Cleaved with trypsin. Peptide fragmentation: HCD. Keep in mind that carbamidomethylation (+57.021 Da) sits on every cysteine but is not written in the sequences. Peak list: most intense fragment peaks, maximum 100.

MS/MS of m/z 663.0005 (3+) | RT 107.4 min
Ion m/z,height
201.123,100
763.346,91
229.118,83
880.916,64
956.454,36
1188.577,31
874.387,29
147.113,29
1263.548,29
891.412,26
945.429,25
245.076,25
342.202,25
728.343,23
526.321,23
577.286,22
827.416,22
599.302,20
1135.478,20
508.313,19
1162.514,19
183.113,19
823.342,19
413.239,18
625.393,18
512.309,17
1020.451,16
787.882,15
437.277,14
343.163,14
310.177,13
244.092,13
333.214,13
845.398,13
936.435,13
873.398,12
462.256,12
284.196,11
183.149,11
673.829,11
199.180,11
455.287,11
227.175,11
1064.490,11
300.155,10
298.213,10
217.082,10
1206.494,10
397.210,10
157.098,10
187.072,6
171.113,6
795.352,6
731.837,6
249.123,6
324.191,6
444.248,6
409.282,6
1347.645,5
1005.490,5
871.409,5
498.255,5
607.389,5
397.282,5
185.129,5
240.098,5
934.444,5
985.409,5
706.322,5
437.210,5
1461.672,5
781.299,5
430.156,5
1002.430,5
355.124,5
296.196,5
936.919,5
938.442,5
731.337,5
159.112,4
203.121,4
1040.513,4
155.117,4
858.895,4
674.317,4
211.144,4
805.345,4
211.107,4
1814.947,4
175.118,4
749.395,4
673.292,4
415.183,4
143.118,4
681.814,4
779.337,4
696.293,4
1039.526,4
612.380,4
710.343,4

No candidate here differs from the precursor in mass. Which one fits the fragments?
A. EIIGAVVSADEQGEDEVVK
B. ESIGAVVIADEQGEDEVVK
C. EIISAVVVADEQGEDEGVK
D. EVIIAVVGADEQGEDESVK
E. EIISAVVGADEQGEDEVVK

D: EVIIAVVGADEQGEDESVK.

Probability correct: 0.99
Ions assigned:
m/z 147.113: y(1)
m/z 333.214: y(3)
m/z 462.256: y(4)
m/z 577.286: y(5)
m/z 706.322: y(6)
m/z 763.346: y(7)
m/z 891.412: y(8)
m/z 1020.451: y(9)
m/z 1135.478: y(10)
m/z 1206.494: y(11)
m/z 1263.548: y(12)
m/z 681.814: y(13)^2
m/z 1461.672: y(14)
m/z 731.337: y(14)^2
m/z 229.118: b(2)
m/z 342.202: b(3)
m/z 455.287: b(4)
m/z 526.321: b(5)
m/z 625.393: b(6)
m/z 444.248: y(4)-18
m/z 873.398: y(8)-18
m/z 874.387: y(8)-17
m/z 437.210: y(8)-18^2
m/z 1002.430: y(9)-18
m/z 673.292: y(13)-17^2
m/z 211.107: b(2)-18
m/z 324.191: b(3)-18
m/z 437.277: b(4)-18
m/z 508.313: b(5)-18
m/z 607.389: b(6)-18
m/z 201.123: a(2)
m/z 143.118: int(AV-28)
m/z 157.098: int(VG)
m/z 171.113: int(AV)
m/z 185.129: int(IA)
m/z 187.072: int(AD)
m/z 199.180: int(II-28)
m/z 217.082: int(ES)
m/z 227.175: int(II)
m/z 244.092: int(GAD)
m/z 245.076: int(DE)
m/z 284.196: int(IAV)
m/z 298.213: int(IIA)
m/z 343.163: int(VGAD)
m/z 397.282: int(VIIA)
m/z 430.156: int(DEQG)
m/z 731.837: y(14)^2 iso1